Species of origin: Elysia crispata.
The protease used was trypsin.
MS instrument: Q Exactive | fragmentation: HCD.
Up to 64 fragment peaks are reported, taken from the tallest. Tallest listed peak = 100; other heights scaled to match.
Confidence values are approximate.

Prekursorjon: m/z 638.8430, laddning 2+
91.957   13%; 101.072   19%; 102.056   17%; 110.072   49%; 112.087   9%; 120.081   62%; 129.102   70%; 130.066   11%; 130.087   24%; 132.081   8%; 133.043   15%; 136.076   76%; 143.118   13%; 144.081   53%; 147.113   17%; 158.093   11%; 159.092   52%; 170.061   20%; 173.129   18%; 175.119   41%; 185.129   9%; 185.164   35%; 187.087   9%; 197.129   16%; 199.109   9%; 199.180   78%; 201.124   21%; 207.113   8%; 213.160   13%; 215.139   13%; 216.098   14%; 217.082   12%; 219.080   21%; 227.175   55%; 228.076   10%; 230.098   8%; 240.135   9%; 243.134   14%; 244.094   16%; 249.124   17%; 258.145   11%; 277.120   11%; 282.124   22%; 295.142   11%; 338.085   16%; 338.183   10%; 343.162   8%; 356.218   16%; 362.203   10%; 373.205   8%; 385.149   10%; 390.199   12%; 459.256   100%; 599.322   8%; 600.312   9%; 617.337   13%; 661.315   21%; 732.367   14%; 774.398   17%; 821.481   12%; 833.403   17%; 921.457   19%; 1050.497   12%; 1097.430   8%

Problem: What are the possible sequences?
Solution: {"LLEFLSDPSQK": "confident"}

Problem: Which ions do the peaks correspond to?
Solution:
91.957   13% unassigned; 101.072   19% imm(Q); 102.056   17% imm(E); 110.072   49% unassigned; 112.087   9% unassigned; 120.081   62% imm(F); 129.102   70% y1-H2O; 130.066   11% unassigned; 130.087   24% y1-NH3; 132.081   8% unassigned; 133.043   15% unassigned; 136.076   76% unassigned; 143.118   13% unassigned; 144.081   53% unassigned; 147.113   17% y1; 158.093   11% unassigned; 159.092   52% unassigned; 170.061   20% unassigned; 173.129   18% unassigned; 175.119   41% unassigned; 185.129   9% unassigned; 185.164   35% unassigned; 187.087   9% unassigned; 197.129   16% unassigned; 199.109   9% unassigned; 199.180   78% a2; 201.124   21% unassigned; 207.113   8% unassigned; 213.160   13% unassigned; 215.139   13% unassigned; 216.098   14% unassigned; 217.082   12% unassigned; 219.080   21% unassigned; 227.175   55% b2; 228.076   10% unassigned; 230.098   8% unassigned; 240.135   9% unassigned; 243.134   14% unassigned; 244.094   16% unassigned; 249.124   17% unassigned; 258.145   11% y2-NH3; 277.120   11% unassigned; 282.124   22% unassigned; 295.142   11% unassigned; 338.085   16% unassigned; 338.183   10% unassigned; 343.162   8% unassigned; 356.218   16% b3; 362.203   10% y3; 373.205   8% unassigned; 385.149   10% unassigned; 390.199   12% int. LEF; 459.256   100% y4; 599.322   8% unassigned; 600.312   9% unassigned; 617.337   13% unassigned; 661.315   21% y6; 732.367   14% unassigned; 774.398   17% y7; 821.481   12% unassigned; 833.403   17% unassigned; 921.457   19% unassigned; 1050.497   12% unassigned; 1097.430   8% unassigned

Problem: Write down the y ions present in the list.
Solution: y1, y3, y4, y6 and y7.